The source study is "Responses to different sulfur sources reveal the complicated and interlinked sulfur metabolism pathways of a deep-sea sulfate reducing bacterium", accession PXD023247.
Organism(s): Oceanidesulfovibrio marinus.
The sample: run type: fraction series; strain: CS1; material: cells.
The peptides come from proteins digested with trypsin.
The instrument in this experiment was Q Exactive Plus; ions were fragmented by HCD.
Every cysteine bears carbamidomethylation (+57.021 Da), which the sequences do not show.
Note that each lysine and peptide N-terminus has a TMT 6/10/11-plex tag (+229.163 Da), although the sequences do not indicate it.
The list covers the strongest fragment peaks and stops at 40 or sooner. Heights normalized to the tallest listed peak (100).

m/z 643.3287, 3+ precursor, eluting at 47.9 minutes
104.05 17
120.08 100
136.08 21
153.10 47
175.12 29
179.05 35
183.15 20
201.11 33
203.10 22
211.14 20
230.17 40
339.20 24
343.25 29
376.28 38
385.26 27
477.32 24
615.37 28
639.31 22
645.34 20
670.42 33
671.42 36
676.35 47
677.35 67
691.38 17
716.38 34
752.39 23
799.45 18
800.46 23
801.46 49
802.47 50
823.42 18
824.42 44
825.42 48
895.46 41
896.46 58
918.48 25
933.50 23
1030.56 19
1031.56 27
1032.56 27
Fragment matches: 175.12 y(1) +R; 639.31 y(5); 752.39 y(6) +L; 645.34 b(4); 716.38 b(5) +A; 104.05 imm. M; 136.08 imm. Y; 230.17 intact tag
Sequence: EASQAMSELLEATYR
Confidence: likely
Other possibilities: none close
Neutral mass: 1926.964 Da